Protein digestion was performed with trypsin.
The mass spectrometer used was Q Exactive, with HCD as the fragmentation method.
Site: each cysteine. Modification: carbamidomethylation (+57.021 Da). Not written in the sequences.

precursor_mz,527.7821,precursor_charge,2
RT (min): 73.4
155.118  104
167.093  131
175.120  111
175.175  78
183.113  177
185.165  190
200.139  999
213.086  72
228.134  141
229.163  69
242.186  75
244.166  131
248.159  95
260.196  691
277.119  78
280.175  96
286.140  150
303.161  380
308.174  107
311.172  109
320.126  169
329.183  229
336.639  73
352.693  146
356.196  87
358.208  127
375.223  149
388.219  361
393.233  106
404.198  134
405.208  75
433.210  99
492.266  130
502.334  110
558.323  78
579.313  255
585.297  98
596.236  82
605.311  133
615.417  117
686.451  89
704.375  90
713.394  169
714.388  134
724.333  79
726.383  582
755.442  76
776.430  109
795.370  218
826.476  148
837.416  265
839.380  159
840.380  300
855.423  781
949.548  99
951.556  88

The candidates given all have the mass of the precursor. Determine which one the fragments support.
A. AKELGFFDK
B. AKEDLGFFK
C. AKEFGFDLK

AKEFGFDLK, option C. Count of matched b and y ions: 5 for A, 5 for B and 9 for C.

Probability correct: 0.99
Assigned peaks: 260.196 (y2), 375.223 (y3), 579.313 (y5), 726.383 (y6), 855.423 (y7), 492.266 (y8++), 200.139 (b2), 329.183 (b3), 795.370 (b7), 242.186 (y2-H2O), 837.416 (y7-H2O), 183.113 (b2-NH3), 311.172 (b3-H2O), 277.119 (internal-EF), 320.126 (internal-GFD), 433.210 (internal-GFDL)